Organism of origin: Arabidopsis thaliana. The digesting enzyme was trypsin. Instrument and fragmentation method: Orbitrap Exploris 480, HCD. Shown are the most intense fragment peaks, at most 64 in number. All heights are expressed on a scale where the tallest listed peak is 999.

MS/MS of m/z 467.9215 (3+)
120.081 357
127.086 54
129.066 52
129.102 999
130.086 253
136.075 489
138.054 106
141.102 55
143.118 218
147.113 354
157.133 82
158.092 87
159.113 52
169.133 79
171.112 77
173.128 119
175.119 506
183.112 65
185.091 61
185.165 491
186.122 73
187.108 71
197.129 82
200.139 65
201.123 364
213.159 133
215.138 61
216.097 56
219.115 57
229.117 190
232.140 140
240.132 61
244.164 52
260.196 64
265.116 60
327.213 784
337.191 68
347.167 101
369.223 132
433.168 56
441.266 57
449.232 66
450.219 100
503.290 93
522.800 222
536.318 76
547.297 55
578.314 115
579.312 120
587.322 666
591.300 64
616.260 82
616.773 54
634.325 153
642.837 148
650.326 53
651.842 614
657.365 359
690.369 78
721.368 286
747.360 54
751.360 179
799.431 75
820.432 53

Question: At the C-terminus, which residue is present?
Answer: Arginine, symbol R.

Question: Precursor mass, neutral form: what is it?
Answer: 1400.743 Da, the result of (m/z minus 1.00728) times 3.

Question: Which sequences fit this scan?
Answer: VEEYLDKRPPR
Confidence: firm, 99%

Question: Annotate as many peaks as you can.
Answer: 136.075 = imm Y, 158.092 = y(1)-NH3, 175.119 = y(1), 201.123 = a(2), 229.117 = b(2), 327.213 = y(5)++, 369.223 = y(3), 441.266 = y(7)++, 522.800 = y(8)++, 578.314 = y(9)-H2O++, 587.322 = y(9)++, 642.837 = y(10)-H2O++, 651.842 = y(10)++

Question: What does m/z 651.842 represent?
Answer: At m/z 651.842: y(10)++, corresponding to the last 10 residues (EEYLDKRPPR), charge 2+.